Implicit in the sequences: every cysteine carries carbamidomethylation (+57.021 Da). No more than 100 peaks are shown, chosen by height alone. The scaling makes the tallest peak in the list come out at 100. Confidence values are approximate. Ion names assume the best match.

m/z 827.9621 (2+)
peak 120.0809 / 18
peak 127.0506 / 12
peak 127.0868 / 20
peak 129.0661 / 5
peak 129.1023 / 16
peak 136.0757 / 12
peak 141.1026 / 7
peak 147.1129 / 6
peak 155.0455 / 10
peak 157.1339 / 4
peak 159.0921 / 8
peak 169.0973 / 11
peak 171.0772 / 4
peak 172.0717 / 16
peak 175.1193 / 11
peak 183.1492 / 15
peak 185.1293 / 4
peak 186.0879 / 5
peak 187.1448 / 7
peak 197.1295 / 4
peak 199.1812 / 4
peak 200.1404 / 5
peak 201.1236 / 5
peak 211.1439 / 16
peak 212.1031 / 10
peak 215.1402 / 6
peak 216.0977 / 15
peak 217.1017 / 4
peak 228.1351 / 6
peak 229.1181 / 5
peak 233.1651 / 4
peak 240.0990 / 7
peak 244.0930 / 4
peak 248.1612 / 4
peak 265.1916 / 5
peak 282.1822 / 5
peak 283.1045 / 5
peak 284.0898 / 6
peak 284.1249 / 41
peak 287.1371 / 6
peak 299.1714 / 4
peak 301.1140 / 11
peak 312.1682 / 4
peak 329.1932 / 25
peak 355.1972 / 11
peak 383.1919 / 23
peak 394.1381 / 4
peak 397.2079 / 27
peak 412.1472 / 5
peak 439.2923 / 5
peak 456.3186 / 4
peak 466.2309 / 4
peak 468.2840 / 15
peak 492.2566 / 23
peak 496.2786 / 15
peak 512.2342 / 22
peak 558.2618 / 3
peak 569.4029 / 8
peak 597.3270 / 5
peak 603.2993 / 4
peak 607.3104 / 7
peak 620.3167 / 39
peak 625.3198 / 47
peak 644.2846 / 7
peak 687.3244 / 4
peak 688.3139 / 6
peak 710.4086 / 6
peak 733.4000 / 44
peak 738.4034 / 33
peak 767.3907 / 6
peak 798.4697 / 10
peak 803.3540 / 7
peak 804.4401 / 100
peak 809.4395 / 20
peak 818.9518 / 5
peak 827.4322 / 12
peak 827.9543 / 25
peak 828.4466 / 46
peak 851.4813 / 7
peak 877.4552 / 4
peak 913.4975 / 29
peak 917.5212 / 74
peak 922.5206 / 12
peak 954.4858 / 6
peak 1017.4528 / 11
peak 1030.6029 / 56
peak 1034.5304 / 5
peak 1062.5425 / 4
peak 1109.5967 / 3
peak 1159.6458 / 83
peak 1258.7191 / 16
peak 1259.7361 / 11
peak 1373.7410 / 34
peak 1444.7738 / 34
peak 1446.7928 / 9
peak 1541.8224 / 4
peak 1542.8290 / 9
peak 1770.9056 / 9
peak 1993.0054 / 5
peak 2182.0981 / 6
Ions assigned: 175.12 [y1 +R]; 329.19 [y3 +PG]; 492.26 [y4 +Y]; 620.32 [y5 +Q]; 733.40 [y6 +I]; 804.44 [y7 +A]; 917.52 [y8 +L]; 1030.60 [y9 +L]; 1159.65 [y10 +E]; 1258.72 [y11 +V]; 1373.74 [y12 +D]; 1444.77 [y13 +A]; 1541.82 [y14 +P]; 211.14 [b2 +LP]; 282.18 [b3 +A]; 397.21 [b4 +D]; 496.28 [b5 +V]; 625.32 [b6 +E]; 738.40 [b7 +L]; 851.48 [b8 +L]; 922.52 [b9 +A]; 312.17 [y3-NH3]; 607.31 [b6-H2O]; 183.15 [a2]; 468.28 [a5]; 597.33 [a6]; 710.41 [a7]; 818.95 [precursor-H2O^2]; 141.10 [internal PA-CO]; 157.13 [internal LA-CO]; 169.10 [internal PA]; 185.13 [internal LA]; 201.12 [internal VE-CO]; 229.12 [internal VE]; 284.12 [internal PAD]; 383.19 [internal PADV]; 512.23 [internal PADVE]; 136.08 [imm. Y]
Likeliest peptide: LPADVELLAIQYPGR, 99%
Modified residues: none | Theoretical neutral mass: 1653.9090 Da | Precursor error: +0.4 ppm | Explained intensity: 62% | Backbone bonds with an ion: 13 of 14 | Protein match: AMB antimetabolite synthetase AmbE (ambE, Q9I1H3) | Residues: 1907-1921

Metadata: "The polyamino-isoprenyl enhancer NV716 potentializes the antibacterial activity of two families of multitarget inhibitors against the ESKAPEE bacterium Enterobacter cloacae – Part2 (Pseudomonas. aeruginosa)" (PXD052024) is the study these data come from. Derived from Pseudomonas aeruginosa BWHPSA046. Digestion: trypsin. MS instrument: Q Exactive Plus. These are deconvoluted peaks, so an ion of higher charge, the precursor included, can appear at its 1+ m/z.